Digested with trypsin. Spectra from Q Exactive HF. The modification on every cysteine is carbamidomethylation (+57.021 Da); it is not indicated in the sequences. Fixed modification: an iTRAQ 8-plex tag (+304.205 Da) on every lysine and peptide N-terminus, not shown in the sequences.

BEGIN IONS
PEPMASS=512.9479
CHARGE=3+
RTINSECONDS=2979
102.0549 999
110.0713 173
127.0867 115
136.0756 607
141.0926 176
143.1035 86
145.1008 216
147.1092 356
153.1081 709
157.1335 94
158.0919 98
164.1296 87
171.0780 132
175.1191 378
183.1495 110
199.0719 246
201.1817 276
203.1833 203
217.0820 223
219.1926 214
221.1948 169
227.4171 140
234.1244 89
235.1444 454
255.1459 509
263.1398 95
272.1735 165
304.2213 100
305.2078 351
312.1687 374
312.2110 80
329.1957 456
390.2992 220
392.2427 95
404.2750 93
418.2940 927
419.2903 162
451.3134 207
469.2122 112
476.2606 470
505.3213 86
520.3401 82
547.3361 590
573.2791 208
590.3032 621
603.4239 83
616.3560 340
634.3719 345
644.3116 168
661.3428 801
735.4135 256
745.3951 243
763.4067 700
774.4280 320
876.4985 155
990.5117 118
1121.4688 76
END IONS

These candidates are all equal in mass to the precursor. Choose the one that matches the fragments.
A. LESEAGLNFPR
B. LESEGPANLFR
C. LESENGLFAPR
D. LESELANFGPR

Answer: D
Count of matched b and y ions: 8 for A, 7 for B, 8 for C and 13 for D.

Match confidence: confident
Explained peaks:
175.1191,y1 +R
272.1735,y2 +P
329.1957,y3 +G
476.2606,y4 +F
590.3032,y5 +N
661.3428,y6 +A
774.4280,y7 +L
990.5117,y9 +SE
418.2940,b1 +L
547.3361,b2 +E
634.3719,b3 +S
763.4067,b4 +E
876.4985,b5 +L
158.0919,y1-17
255.1459,y2-17
312.1687,y3-17
573.2791,y5-17
644.3116,y6-17
616.3560,b3-18
745.3951,b4-18
390.2992,a1
199.0719,ES-18 internal
217.0820,ES internal
102.0549,imm E